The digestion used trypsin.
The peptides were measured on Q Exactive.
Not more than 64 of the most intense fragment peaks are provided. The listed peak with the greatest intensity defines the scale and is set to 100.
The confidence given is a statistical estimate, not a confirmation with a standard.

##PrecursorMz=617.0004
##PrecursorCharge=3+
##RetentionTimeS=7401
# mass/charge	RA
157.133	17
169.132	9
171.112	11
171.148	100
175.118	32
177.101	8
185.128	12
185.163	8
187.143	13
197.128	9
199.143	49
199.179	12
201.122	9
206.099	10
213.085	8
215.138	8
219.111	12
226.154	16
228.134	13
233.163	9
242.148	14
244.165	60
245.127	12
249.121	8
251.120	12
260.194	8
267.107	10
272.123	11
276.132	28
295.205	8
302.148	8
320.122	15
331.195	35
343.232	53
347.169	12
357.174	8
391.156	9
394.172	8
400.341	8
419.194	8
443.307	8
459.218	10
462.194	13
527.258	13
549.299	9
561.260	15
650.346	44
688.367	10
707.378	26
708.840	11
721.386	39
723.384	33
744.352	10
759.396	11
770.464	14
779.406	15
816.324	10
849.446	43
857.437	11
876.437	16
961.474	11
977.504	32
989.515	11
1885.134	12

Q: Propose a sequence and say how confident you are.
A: VVVDGFAALQQATFASPK, 0.99

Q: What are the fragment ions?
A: {"a(2)": 171.15, "y(2)": 244.17, "b(2)": 199.14, "y(6)": 650.35, "y(8)": 849.45, "y(7)": 721.39, "y(3)": 331.20, "y(9)": 977.50, "internal GFA": 276.13, "y(2)-H2O": 226.15, "internal DGF": 320.12, "internal GFAA": 347.17, "internal VDG": 272.12, "b(8)": 759.40, "b(7)": 688.37, "internal DGFA": 391.16, "y(5)": 549.30}

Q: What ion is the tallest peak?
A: m/z 171.148 is a(2): the first 2 residues (VV), charge 1+, minus CO.

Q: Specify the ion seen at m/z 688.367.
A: The peak at m/z 688.367 is b(7): the first 7 residues (VVVDGFA), charge 1+.

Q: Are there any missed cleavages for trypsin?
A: Zero missed sites.

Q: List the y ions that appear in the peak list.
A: y2, y3, y5, y6, y7, y8 and y9.